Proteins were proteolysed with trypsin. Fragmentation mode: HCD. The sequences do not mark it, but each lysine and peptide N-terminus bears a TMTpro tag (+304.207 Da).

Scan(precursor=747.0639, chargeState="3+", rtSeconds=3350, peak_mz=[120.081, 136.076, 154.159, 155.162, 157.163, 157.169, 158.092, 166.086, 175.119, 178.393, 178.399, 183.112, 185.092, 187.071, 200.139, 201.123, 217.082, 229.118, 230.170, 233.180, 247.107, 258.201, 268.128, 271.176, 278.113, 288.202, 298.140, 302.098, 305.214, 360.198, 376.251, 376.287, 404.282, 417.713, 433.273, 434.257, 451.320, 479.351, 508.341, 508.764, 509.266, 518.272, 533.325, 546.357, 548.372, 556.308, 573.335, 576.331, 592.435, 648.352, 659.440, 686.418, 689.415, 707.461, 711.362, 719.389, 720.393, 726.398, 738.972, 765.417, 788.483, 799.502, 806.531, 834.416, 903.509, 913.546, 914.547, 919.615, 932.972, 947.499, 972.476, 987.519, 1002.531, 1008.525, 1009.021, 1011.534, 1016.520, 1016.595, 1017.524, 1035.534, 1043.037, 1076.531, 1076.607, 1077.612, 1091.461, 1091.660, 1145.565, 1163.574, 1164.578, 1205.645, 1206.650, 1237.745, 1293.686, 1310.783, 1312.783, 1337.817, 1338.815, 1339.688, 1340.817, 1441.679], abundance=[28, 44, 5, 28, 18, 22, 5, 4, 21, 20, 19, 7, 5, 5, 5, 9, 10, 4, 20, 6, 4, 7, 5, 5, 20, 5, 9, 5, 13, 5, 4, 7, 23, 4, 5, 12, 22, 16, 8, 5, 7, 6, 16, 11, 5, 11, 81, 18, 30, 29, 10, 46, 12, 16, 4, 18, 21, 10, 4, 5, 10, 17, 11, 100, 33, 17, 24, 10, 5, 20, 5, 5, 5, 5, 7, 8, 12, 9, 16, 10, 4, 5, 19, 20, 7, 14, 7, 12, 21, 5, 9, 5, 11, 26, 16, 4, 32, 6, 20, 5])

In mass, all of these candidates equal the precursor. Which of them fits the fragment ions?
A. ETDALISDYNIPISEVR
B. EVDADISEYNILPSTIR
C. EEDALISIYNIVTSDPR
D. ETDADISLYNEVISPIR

EVDADISEYNILPSTIR, labeled B. Number of matched b and y ions: 2 for A, 15 for B, 2 for C and 3 for D.

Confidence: confident, 99%
Assignments: 136.076 = imm Y | 158.092 = y1-NH3 | 175.119 = y1 | 271.176 = y2-NH3 | 288.202 = y2 | 302.098 = internal DAD | 305.214 = tag ion | 434.257 = b1 | 533.325 = b2 | 556.308 = y5-NH3 | 573.335 = y5 | 648.352 = b3 | 686.418 = y6 | 719.389 = b4 | 799.502 = y7 | 834.416 = b5 | 913.546 = y8 | 947.499 = b6 | 1016.520 = b7-H2O | 1076.607 = y9 | 1077.612 = y9 iso1 | 1145.565 = b8-H2O | 1163.574 = b8 | 1205.645 = y10